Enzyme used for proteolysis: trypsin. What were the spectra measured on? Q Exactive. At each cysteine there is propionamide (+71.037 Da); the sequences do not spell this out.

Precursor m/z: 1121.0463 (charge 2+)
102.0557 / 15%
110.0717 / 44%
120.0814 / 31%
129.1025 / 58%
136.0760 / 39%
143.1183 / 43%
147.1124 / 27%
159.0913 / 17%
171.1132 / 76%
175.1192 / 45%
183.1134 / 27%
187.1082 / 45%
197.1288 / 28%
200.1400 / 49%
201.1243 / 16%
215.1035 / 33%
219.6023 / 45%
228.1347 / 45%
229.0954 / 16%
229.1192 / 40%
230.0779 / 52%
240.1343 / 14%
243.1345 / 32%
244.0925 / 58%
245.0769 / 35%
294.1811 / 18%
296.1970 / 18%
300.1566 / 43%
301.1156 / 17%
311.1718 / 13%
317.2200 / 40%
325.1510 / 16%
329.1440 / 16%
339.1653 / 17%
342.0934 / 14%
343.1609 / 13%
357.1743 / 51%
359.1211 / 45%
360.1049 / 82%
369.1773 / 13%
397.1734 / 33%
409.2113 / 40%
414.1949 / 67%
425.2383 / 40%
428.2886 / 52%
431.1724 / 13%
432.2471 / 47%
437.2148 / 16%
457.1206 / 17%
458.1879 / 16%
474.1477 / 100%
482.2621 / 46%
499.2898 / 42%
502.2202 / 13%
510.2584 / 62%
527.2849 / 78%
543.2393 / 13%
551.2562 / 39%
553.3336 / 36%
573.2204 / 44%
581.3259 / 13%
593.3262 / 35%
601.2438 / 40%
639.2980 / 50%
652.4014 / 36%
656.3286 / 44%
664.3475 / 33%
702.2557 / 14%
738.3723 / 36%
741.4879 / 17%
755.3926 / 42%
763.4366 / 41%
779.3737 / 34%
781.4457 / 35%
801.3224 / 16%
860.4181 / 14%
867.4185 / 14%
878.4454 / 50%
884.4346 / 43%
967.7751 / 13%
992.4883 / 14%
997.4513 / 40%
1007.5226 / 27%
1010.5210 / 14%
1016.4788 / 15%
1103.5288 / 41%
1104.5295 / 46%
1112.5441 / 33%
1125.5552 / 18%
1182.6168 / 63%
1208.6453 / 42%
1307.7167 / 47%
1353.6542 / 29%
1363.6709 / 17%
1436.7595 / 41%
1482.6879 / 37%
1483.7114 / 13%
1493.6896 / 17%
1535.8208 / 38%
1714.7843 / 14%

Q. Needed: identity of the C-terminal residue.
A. Aspartate, symbol D.

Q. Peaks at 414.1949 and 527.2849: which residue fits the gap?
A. It works out to 113.0900, which fits leucine or isoleucine (L/I) (residue mass 113.0841).

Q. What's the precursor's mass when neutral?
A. 2240.078 Da [(m/z − 1.00728) × 2].

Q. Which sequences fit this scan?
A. {"GLENIEVEKPVVEVNDEDVD": "very strong"}

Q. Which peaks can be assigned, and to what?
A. 102.0557: imm(E), 143.1183: a(2), 171.1132: b(2), 215.1035: y(2)-H2O, 296.1970: PVV internal, 300.1566: b(3), 325.1510: EVN-H2O internal, 329.1440: VND internal, 339.1653: LEN-H2O internal, 342.0934: DED-H2O internal, 343.1609: EVN internal, 357.1743: LEN internal, 359.1211: NDE internal, 360.1049: DED internal, 397.1734: b(4)-NH3, 414.1949: b(4), 425.2383: PVVE internal, 458.1879: EVND internal, 474.1477: NDED internal, 499.2898: a(5), 510.2584: b(5)-NH3, 527.2849: b(5), 639.2980: b(6)-NH3, 656.3286: b(6), 738.3723: b(7)-NH3, 755.3926: b(7), 867.4185: b(8)-NH3, 884.4346: b(8), 1112.5441: precursor-NH3²⁺, 1208.6453: b(11), 1307.7167: b(12), 1436.7595: b(13), 1535.8208: b(14), 1714.7843: y(15)

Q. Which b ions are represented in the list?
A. b2, b3, b4, b5, b6, b7, b8, b11, b12, b13 and b14.

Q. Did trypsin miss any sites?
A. No missed cleavages.

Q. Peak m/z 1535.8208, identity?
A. The ion b(14) gives the peak at m/z 1535.8208; it corresponds to the first 14 residues (GLENIEVEKPVVEV), charge 1+.

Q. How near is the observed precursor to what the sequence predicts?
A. The m/z should be 1121.0421 in theory, so the error is +3.8 ppm.